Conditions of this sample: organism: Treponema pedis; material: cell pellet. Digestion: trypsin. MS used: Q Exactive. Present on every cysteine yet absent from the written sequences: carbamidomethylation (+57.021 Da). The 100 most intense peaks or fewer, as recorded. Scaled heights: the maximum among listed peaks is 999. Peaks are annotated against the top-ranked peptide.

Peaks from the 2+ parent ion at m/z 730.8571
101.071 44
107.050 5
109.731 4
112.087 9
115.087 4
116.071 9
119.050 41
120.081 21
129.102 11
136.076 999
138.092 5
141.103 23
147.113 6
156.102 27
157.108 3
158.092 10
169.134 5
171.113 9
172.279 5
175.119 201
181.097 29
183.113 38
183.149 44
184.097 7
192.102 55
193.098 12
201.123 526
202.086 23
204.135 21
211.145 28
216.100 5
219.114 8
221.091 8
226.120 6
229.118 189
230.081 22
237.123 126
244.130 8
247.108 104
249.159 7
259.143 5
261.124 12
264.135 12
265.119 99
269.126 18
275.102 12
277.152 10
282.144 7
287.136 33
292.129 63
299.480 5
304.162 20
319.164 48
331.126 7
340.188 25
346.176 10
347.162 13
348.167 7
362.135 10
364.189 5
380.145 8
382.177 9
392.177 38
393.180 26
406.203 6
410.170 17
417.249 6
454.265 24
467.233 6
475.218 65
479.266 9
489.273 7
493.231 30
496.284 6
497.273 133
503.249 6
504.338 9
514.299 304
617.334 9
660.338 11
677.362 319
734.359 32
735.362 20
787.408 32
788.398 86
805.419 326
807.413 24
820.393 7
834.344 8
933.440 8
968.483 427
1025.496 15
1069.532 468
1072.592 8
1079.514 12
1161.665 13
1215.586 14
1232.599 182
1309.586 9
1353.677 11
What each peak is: 175.119 -> y1; 304.162 -> y2; 417.249 -> y3; 514.299 -> y4; 677.362 -> y5; 805.419 -> y6; 968.483 -> y7; 1069.532 -> y8; 1232.599 -> y9; 229.118 -> b2; 493.231 -> b4; 157.108 -> y1-H2O; 158.092 -> y1-NH3; 287.136 -> y2-NH3; 496.284 -> y4-H2O; 497.273 -> y4-NH3; 660.338 -> y5-NH3; 787.408 -> y6-H2O; 788.398 -> y6-NH3; 475.218 -> b4-H2O; 201.123 -> a2; 364.189 -> a3; 183.149 -> internal-PI-CO; 211.145 -> internal-PI; 237.123 -> internal-YT-CO; 247.108 -> internal-YT-H2O; 261.124 -> internal-YP; 264.135 -> internal-YQ-CO; 265.119 -> internal-YT; 292.129 -> internal-YQ; 340.188 -> internal-PIE; 393.180 -> internal-TYQ; 503.249 -> internal-YPIE; 101.071 -> imm Q; 112.087 -> imm R-NH3; 136.076 -> imm Y
Peptide candidates:
1. DLYTYQYPIER: very high, 99%
Modifications: none
Formula: C68H97N15O21
Precursor error: +0.9 ppm
Share of listed intensity explained: 85%
Bond coverage: 9 of 10
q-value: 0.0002
Precursor neutral mass: 1459.700 Da
Stretches of unproven order: D1-L2